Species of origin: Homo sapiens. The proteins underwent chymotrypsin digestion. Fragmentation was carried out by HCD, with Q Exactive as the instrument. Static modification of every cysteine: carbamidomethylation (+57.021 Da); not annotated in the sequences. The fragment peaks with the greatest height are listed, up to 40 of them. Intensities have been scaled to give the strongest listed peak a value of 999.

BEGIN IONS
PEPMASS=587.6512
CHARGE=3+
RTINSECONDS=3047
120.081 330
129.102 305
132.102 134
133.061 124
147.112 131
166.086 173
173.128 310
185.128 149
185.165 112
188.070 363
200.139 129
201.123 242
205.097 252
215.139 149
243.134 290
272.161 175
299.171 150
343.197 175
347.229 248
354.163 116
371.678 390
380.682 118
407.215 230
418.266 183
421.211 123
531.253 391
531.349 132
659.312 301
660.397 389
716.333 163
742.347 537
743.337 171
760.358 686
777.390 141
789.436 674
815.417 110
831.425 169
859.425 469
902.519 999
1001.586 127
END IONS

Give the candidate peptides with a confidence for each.
ARSTDQTVLEELASIK
Probability correct: 0.99

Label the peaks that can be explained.
y1-18 (129.10), y1 (147.11), LA internal (185.13), y4-17^2 (201.12), LE-28 internal (215.14), LE internal (243.13), LAS internal (272.16), y3 (347.23), b7-18^2 (371.68), b7^2 (380.68), y4 (418.27), b8-18^2 (421.21), b5 (531.25), y5 (531.35), b6 (659.31), y6 (660.40), b7-18 (742.35), b7-17 (743.34), b7 (760.36), y7 (789.44), b8 (859.43), y8 (902.52), y9 (1001.59)

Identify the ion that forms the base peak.
At m/z 902.519 the ion is y8, which denotes the last 8 residues (LEELASIK), charge 1+.

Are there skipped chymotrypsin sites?
2 altogether: after L9 and L12.

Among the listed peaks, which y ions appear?
y1, y3, y4, y5, y6, y7, y8 and y9.

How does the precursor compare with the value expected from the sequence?
Calculated m/z 587.6511 implies an error of +0.1 ppm.